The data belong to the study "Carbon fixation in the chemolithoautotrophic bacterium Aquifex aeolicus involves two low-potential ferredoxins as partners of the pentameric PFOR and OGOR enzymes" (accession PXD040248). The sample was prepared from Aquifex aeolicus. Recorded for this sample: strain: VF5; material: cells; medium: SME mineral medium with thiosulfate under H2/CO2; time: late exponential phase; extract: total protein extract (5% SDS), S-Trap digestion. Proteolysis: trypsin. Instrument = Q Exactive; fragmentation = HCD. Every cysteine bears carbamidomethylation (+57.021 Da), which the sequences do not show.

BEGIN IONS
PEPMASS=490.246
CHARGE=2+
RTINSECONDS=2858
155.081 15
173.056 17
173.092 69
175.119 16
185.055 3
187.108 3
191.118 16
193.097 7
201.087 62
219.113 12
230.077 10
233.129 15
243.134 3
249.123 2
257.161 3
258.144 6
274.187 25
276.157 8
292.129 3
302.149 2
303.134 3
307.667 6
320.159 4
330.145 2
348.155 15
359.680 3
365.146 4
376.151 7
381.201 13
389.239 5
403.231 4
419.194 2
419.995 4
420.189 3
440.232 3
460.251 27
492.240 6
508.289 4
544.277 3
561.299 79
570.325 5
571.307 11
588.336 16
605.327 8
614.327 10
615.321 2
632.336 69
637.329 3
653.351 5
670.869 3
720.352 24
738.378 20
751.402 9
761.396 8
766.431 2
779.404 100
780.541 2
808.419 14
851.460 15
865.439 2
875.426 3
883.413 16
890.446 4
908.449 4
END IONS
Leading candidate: AEFATGEVR
Confidence: firm, 99%
Molecular formula: C42H66N12O15 | Calculated monoisotopic mass: 978.4771 Da | Source protein: Argininosuccinate synthase (argG, O67213) | Residues: 334-342 | Neutral mass: 978.477 Da | Cleavage: one end was not made by the enzyme | Order taken from the database: none
Fragment assignments:
a2: 173.09
y1: 175.12
int. FA-28: 191.12
b2: 201.09
int. FA: 219.11
y2-17: 257.16
y2: 274.19
y6-18^2: 307.67
a3: 320.16
b3-18: 330.15
b3: 348.16
y7-18^2: 381.20
y3: 403.23
b4: 419.19
y4: 460.25
y5-17: 544.28
y5: 561.30
y6-18: 614.33
y6: 632.34
y7-18: 761.40
y7: 779.40
y8: 908.45